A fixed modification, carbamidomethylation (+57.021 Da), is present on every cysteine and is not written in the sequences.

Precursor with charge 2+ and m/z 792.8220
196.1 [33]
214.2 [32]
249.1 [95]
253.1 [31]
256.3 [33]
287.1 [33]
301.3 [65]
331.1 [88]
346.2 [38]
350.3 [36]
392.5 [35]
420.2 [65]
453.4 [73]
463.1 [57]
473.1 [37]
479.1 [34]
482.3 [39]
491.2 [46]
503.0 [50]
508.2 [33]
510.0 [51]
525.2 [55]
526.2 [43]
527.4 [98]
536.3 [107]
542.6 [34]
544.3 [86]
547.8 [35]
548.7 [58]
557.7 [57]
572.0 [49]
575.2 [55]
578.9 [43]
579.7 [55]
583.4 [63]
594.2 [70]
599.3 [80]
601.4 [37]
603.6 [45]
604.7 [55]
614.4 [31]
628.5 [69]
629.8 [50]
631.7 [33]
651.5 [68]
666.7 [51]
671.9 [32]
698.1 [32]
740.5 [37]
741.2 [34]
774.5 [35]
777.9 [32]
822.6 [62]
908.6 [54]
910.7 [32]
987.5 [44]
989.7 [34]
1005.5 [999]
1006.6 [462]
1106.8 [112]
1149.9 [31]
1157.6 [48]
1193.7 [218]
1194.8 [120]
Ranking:
1) SSGCSTPSGIDCGSGR: probable
PTMs: only the fixed ones; Theoretical neutral mass: 1583.6304 Da; Mass error: -0.6 ppm; Explained intensity: 47%; Backbone bonds with an ion: 6 of 15; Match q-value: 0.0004; Protein: PDZ and LIM domain protein 3 (PDLIM3, Q53GG5); Order not fixed by the main ion series: S1-C4, S8-I10, C12-R16
Annotated peaks:
ion	m/z
y(10)	1005.5
y(10) M+1	1006.6
y(12)	1193.7
y(12) M+1	1194.8
y(11)	1106.8
y(5)	536.3
y(6)	651.5
y(3)-H2O	301.3
y(9)	908.6
y(10)-H2O	987.5
b(5)	479.1

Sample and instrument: The biological source of the sample is Homo sapiens. Recorded for this sample: material: vastus lateralis muscle; clinical group: healthy, physically active; treatment: daily deuterium oxide (D2O) intake; time: day 8 of D2O intake. Digested with trypsin. Spectra were recorded on Q Exactive HF using HCD fragmentation. Fragment masses are of low resolution, good to about 0.5 m/z.